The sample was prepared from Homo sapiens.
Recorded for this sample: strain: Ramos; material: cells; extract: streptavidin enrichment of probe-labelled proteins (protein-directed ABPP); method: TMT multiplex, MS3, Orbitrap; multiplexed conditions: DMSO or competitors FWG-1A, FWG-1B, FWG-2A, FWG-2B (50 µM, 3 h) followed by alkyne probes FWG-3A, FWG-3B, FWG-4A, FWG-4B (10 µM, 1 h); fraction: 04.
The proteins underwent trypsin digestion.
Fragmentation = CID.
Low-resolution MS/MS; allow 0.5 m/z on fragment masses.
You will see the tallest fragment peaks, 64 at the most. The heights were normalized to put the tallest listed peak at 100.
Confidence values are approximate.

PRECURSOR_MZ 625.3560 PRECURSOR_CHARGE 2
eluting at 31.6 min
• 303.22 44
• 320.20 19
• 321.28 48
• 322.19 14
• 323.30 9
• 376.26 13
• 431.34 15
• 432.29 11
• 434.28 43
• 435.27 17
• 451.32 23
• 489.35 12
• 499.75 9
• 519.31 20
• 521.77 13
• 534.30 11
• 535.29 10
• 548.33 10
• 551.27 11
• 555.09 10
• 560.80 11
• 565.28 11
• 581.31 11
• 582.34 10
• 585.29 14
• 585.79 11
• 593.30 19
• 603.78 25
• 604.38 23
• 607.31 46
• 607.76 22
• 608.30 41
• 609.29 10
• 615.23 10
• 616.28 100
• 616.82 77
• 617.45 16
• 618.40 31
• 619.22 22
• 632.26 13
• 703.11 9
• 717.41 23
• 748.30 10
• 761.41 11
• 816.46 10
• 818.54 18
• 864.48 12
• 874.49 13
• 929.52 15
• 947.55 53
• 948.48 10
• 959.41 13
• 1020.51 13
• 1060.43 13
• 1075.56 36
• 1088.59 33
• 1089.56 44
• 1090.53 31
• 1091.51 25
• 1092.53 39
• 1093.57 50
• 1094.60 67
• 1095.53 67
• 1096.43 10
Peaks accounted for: 303.22 -> y(2) +QR, 632.26 -> y(5) +VTE, 761.41 -> y(6) +E, 874.49 -> y(7) +L, 376.26 -> b(1) +(tmtpro)-A, 489.35 -> b(2) +L, 618.40 -> b(3) +E, 717.41 -> b(4) +V, 818.54 -> b(5) +T, 947.55 -> b(6) +E, 1075.56 -> b(7) +Q, 929.52 -> b(6)-H2O, 616.28 -> precursor-H2O^2+, 948.48 -> b(6) iso1
First choice: (tmtpro)-ALEVTEQR (prob. 0.99)
Formula: C47[13C]7H93N13[15N]2O18 | Precursor error: -1.9 ppm | Intensity explained: 26% | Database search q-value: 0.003 | Protein's organism: Homo sapiens | Neutral mass: 1248.697 Da | Residues whose order the peaks leave open: none